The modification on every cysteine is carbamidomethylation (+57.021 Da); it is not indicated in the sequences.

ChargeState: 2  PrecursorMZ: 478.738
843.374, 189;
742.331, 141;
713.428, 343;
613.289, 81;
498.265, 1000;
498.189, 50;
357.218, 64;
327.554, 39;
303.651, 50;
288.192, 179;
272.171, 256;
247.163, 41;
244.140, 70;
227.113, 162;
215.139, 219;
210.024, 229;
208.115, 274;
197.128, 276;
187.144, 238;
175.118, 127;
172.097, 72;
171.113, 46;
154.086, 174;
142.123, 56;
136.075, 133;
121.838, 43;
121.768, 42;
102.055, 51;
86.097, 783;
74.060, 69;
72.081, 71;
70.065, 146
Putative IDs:
  ITEDPEPR | 99%
Calculated mass: 955.4611 Da
Share of listed intensity explained: 63%
Bond coverage: 6 of 7
Protein: Biotin-dependent acyl-coenzyme A carboxylase alpha3 subunit (RAM_04760, A0A9R0U6B7)
Position in protein: 334-341
Measured neutral mass: 955.461 Da
Order taken from the database: P5-E6
Fragment assignments:
70.065,Imm-P
74.060,Imm-T
86.097,Imm-L/I
102.055,Imm-E
175.118,y1
187.144,a2
197.128,b2-18
215.139,b2
272.171,y2
498.265,y4
613.289,y5
742.331,y6
843.374,y7

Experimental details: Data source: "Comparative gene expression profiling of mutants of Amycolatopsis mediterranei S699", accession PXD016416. The specimen is from Amycolatopsis mediterranei S699. The enzyme used for digestion was trypsin. The instrument used was Q Exactive.